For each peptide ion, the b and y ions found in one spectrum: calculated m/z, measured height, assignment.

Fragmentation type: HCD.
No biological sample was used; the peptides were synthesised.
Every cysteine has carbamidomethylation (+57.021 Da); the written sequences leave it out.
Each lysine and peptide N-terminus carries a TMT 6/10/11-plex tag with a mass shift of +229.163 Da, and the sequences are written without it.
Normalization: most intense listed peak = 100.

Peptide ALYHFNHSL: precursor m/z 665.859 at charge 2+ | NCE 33
110.071,84[H immonium] 132.102,1[y1] 219.134,5[y2] 301.207,18[b1] 356.193,68[y3]
357.710,42[b4^2] 414.291,34[b2] 431.245,27[b5^2] 470.236,23[y4] 488.266,96[b6^2]
556.796,100[b7^2] 577.355,74[b3] 600.312,91[b8^2] 617.304,12[y5] 714.414,97[b4]
754.363,7[y6] 861.482,55[b5] 917.426,3[y7] 975.525,85[b6] 1030.510,4[y8]

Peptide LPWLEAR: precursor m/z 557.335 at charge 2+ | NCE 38
175.119,42[y1] 246.156,87[y2] 343.254,89[b1] 375.199,5[y3] 440.307,5[b2]
488.283,5[y4] 626.386,31[b3] 674.362,7[y5] 739.470,18[b4] 771.415,100[y6]
868.513,30[b5]

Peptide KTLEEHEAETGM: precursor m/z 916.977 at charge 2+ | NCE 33
150.058,2[y1] 207.080,1[y2] 308.127,3[y3] 587.428,8[b1] 598.856,52[b6^2]
663.377,100[b7^2] 688.476,3[b2] 698.895,62[b8^2] 763.417,73[b9^2] 774.309,5[y7]
801.560,4[b3] 813.941,17[b10^2] 842.451,15[b11^2] 930.602,12[b4] 1059.645,15[b5]
1196.704,5[b6] 1325.747,2[b7] 1396.784,1[b8]

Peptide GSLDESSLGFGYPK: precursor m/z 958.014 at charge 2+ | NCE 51
287.192,39[b1] 374.224,57[b2] 376.276,26[y1] 473.328,35[y2] 487.308,19[b3]
602.335,100[b4] 693.413,2[y4] 731.377,27[b5] 818.409,17[b6] 905.441,10[b7]
1018.525,2[b8] 1075.547,3[b9]

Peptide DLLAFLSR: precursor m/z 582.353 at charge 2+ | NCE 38
175.119,83[y1] 262.151,11[y2] 345.197,65[b1] 375.235,6[y3] 458.281,36[b2]
522.303,9[y4] 571.365,52[b3] 593.341,21[y5] 642.402,100[b4] 706.425,19[y6]
789.471,65[b5] 819.509,42[y7] 902.555,14[b6] 989.587,9[b7]